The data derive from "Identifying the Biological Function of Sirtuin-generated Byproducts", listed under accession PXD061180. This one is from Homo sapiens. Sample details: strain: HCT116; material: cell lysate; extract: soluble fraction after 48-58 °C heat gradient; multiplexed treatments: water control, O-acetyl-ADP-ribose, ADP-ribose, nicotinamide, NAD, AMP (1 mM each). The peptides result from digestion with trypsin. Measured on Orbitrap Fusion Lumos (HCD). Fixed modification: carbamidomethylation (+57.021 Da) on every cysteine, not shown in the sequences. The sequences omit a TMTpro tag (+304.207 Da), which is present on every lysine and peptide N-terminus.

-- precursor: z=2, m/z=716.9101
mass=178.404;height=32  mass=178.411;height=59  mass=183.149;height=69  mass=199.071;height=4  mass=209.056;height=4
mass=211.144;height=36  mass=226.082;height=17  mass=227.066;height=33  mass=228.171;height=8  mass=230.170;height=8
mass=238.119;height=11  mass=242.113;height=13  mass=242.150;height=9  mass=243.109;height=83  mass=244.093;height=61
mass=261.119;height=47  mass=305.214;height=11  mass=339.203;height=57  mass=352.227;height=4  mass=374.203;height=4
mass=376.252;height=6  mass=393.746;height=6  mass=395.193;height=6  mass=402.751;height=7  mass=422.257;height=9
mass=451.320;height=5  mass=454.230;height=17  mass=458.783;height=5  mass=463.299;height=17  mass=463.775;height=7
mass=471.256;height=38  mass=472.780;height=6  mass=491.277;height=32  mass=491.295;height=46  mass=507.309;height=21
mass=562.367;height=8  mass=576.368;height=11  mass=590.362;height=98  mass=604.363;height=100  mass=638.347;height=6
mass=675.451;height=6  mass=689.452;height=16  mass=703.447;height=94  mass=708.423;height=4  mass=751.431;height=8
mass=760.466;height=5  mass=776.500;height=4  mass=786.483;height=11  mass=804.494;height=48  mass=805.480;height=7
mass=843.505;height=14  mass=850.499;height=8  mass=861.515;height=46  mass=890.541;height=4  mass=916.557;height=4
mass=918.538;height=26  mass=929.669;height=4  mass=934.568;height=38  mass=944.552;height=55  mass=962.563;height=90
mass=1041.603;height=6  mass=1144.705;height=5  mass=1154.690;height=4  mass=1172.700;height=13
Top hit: WVLTGTPIQN - 0.99
Modifications: only the fixed ones
Elemental formula: C60[13C]7H106N14[15N]2O18
Mass error: +0.7 ppm
Source protein: Helicase-like transcription factor (HLTF, Q14527)
Position in protein: 582-591
Observed mass: 1431.806 Da
Specificity: one end was not made by the enzyme
Residues whose order the peaks leave open: Q9-N10
Fragment ions: 183.149 PI-CO internal, 211.144 PI internal, 242.150 IQ internal, 243.109 y(2)-H2O, 244.093 y(2)-NH3, 261.119 y(2), 305.214 whole tag, 339.203 PIQ internal, 374.203 y(3), 454.230 y(4)-NH3, 463.299 a(1), 471.256 y(4), 491.295 b(1), 562.367 a(2), 590.362 b(2), 675.451 a(3), 703.447 b(3), 776.500 a(4), 786.483 b(4)-H2O, 804.494 b(4), 843.505 b(5)-H2O, 861.515 b(5), 934.568 a(6), 944.552 b(6)-H2O, 962.563 b(6), 1041.603 b(7)-H2O, 1144.705 a(8), 1154.690 b(8)-H2O, 1172.700 b(8)